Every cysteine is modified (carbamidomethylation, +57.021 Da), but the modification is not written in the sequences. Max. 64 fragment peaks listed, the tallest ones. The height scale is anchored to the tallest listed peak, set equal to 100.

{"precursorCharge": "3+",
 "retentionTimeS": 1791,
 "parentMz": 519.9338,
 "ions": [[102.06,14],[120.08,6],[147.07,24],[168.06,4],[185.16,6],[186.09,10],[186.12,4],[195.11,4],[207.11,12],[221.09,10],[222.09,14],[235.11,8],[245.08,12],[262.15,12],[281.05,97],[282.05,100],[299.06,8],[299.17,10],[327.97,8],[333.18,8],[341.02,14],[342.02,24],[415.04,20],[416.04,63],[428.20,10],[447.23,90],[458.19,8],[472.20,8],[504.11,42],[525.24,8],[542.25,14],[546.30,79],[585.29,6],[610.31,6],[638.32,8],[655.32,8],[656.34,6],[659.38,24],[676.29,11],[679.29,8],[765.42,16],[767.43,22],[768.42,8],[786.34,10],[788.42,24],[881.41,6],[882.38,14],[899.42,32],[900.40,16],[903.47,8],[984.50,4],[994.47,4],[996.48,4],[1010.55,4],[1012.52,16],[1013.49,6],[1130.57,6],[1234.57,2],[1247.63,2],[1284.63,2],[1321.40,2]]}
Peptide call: NALENIDEIVNASR
Assignment confidence: high
PTMs: none
Calculated mass: 1556.7794 Da
Share of listed intensity explained: 37%
Backbone bonds with an ion: 11 of 13
Stretches of unproven order: N1-A2, S13-R14
Interpreted peaks: 102.06 [Imm-E], 186.09 [b2], 262.15 [y2], 299.17 [b3], 333.18 [y3], 447.23 [y4], 472.20 [internal-ENID], 525.24 [b5-NH3], 542.25 [b5], 546.30 [y5], 638.32 [b6-NH3], 659.38 [y6], 788.42 [y7], 881.41 [b8-H2O], 882.38 [b8-NH3], 899.42 [b8], 903.47 [y8], 994.47 [b9-H2O], 1130.57 [y10]

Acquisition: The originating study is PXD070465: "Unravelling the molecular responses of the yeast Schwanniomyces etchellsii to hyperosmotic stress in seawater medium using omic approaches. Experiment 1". Protease: trypsin. Instrument | TripleTOF 6600+.